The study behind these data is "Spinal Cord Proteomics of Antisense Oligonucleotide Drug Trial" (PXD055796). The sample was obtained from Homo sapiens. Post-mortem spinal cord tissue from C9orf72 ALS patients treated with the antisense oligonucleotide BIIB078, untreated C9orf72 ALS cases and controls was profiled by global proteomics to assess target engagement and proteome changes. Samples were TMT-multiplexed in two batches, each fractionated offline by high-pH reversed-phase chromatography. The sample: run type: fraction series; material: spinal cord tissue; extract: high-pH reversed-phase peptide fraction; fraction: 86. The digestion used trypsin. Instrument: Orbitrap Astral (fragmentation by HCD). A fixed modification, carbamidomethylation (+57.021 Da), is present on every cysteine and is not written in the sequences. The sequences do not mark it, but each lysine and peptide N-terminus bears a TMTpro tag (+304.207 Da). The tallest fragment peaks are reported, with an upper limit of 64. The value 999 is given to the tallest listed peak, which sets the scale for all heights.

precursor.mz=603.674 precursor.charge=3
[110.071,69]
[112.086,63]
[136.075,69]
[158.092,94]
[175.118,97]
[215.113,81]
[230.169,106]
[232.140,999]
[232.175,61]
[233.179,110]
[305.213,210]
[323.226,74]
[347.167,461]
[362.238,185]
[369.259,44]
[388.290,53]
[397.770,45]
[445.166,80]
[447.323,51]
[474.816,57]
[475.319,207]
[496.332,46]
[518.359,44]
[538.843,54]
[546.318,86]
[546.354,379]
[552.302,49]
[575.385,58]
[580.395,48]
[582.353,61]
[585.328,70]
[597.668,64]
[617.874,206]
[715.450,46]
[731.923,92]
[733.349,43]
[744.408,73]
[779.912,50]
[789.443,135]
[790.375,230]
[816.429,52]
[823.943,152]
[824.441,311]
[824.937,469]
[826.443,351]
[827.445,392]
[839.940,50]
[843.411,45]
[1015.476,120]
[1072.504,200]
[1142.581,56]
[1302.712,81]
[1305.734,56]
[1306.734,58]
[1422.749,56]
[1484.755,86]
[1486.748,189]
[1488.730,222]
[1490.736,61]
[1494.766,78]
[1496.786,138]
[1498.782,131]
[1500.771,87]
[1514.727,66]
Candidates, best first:
1. KGPGAGSALDDGR, secure
Modifications: only the fixed ones
Theoretical neutral mass: 1808.0038 Da
Share of listed intensity explained: 41%
Cleavages seen: 10 of 12
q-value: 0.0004
From protein: AP-2 complex subunit alpha-1 (AP2A1, O95782)
Protein positions: 620-632
Neutral mass: 1808.000 Da
Residues the ladder does not order: P3-G4, L9-D10
Ion assignments: 232.14 y2, 347.17 y3, 790.38 y8, 305.21 cleaved tag, 617.87 b8^2+, 1072.50 y12, 789.44 b11^2+, 1015.48 y11, 175.12 y1, 158.09 y1-17, 731.92 b10^2+, 215.11 y2-17, 445.17 y4-17, 597.67 prec-18^3+, 112.09 immonium R-17, 582.35 b7^2+, 474.82 b4^2+, 538.84 b6^2+, 843.41 y9-18, 397.77 b2^2+, 369.26 b1^2+, 733.35 y7